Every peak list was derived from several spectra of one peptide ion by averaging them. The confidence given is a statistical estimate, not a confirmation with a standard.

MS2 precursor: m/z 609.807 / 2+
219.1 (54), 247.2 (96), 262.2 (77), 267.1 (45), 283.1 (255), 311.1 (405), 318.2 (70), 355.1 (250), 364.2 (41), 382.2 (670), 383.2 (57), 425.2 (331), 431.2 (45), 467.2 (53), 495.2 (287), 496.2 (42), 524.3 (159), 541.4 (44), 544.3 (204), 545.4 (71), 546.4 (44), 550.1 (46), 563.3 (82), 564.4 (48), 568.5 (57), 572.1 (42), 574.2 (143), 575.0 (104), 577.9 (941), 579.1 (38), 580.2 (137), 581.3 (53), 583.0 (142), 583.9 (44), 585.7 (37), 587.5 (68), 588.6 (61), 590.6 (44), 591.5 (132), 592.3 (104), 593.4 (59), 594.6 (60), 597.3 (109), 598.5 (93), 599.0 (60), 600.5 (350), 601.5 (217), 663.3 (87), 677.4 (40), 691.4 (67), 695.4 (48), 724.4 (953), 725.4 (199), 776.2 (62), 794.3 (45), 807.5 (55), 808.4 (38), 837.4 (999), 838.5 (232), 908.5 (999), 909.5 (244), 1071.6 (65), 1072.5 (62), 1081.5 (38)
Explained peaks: 262.2 y2, 425.2 y3, 524.3 y4, 724.4 y6, 837.4 y7, 908.5 y8, 1071.6 y9, 311.1 b2, 382.2 b3, 495.2 b4, 695.4 b6, 794.3 b7, 1072.5 b9, 364.2 b3-H2O, 677.4 b6-H2O, 283.1 a2, 467.2 a4, 600.5 precursor-H2O²⁺, 383.2 b3 13C, 496.2 b4 13C, 725.4 y6 13C, 838.5 y7 13C, 909.5 y8 13C
Possible peptides: {"M[+15.9949]YALLSVYDK": "99%"}
Calculated monoisotopic mass: 1217.6002 Da
Protein: Bifunctional purine biosynthesis protein ade10 (ade10, O74928)
Location: 1-10
Taxon: Schizosaccharomyces pombe

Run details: Biological source: Schizosaccharomyces pombe. How were the ions fragmented? By CID. Fragment masses are of low resolution, good to about 0.5 m/z.